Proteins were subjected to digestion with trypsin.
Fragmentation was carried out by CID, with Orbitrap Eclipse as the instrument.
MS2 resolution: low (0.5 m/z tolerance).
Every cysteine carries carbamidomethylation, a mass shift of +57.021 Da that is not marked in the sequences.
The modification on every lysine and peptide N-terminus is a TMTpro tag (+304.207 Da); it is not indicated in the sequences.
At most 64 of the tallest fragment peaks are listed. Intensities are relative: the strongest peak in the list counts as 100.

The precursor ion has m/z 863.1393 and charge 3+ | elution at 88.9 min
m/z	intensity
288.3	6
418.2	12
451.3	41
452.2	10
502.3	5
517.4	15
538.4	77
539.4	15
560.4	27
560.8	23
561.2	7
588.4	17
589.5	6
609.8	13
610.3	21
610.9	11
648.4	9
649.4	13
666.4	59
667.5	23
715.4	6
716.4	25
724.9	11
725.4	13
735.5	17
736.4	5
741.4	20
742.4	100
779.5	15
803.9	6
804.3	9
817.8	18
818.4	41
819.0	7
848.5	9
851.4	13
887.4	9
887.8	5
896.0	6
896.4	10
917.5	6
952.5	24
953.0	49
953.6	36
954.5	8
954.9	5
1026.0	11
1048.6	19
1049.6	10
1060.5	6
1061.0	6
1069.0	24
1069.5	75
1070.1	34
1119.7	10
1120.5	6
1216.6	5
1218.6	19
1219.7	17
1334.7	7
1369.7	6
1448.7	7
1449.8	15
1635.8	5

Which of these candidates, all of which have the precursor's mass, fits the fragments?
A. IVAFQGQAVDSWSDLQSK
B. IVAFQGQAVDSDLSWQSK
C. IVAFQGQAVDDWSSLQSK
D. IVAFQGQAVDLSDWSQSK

Chosen: C (IVAFQGQAVDDWSSLQSK). How many b and y ions does each candidate match? 12 for A, 11 for B, 14 for C and 11 for D.

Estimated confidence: 99%
Annotated peaks:
b1: 418.2
y1: 451.3
y1 isotope: 452.2
b2: 517.4
y2: 538.4
y2 isotope: 539.4
a3: 560.4
b3: 588.4
b3 isotope: 589.5
b9++: 610.3
y3-H2O: 648.4
y3-NH3: 649.4
y3: 666.4
b11-H2O++ or b11-NH3++: 716.4
b11++: 724.9
b4: 735.5
b4 isotope: 736.4
y4: 779.5
b12++: 817.8
y5-H2O: 848.5
b14-H2O++: 896.0
b15-H2O++: 952.5
y6: 953.6
y6 isotope: 954.5
b16++: 1026.0
b7: 1048.6
b7 isotope: 1049.6
b17++: 1069.5
b8: 1119.7
b8 isotope: 1120.5
b9: 1218.6
b9 isotope: 1219.7
y9: 1369.7
b11: 1448.7